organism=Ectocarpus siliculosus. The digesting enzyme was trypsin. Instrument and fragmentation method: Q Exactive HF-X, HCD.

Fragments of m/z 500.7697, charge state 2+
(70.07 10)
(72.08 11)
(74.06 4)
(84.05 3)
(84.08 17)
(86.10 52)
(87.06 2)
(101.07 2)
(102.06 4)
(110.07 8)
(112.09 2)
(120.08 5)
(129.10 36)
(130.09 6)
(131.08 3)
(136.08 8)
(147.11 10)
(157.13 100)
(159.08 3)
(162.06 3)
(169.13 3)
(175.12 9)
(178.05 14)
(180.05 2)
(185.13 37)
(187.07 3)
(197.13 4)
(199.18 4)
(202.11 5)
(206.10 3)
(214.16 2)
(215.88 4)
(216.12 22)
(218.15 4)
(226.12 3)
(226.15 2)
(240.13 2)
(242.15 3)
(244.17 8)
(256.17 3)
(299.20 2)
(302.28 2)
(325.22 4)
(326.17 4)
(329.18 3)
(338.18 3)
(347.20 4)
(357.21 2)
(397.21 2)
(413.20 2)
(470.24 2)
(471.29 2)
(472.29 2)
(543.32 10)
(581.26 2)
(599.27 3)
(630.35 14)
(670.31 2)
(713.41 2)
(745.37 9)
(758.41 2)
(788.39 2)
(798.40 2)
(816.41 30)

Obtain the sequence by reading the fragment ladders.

The precursor appears at m/z 500.7697 with charge 2+; its neutral mass is 999.525 Da.

In the y series, reading runs from the C-terminus and begins at water plus a proton (19.018):
y1 147.11: +128.09 = K
y2 218.15: +71.04 = A
y3 347.20: +129.05 = E
y5 543.32: +196.12 = possibly P + V
y6 630.35: +87.03 = S
y7 745.37: +115.02 = D
y8 816.41: +71.04 = A
Spacing between the final y ion and MH+: 184.12 = possibly A + L/I

b series read N-terminus first; origin at a proton (1.007):
b2 185.13: +184.12 = possibly A + L/I
b3 256.17: +71.04 = A

Result: <gap 184.12>ADS<gap 196.12>EAK, incomplete where a mass is shown.

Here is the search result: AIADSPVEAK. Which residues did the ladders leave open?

184.12 Da is AI, whose residues add up to 184.121.
196.12 Da is PV, whose residues add up to 196.121.
Calculated mass 999.524 Da; observed 999.525 Da.

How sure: 99%
Ion assignments:
m/z 70.07: immonium P
m/z 72.08: immonium V
m/z 84.05: immonium E-H2O
m/z 84.08: immonium K-NH3
m/z 86.10: immonium L/I
m/z 102.06: immonium E
m/z 129.10: y1-H2O
m/z 130.09: y1-NH3
m/z 147.11: y1
m/z 157.13: a2
m/z 159.08: internal AD-CO
m/z 169.13: internal PV-CO
m/z 185.13: b2
m/z 187.07: internal AD
m/z 197.13: internal PV
m/z 218.15: y2
m/z 256.17: b3
m/z 326.17: internal PVE
m/z 329.18: y3-H2O
m/z 347.20: y3
m/z 397.21: internal PVEA
m/z 413.20: internal SPVE
m/z 543.32: y5
m/z 630.35: y6
m/z 745.37: y7
m/z 798.40: y8-H2O
m/z 816.41: y8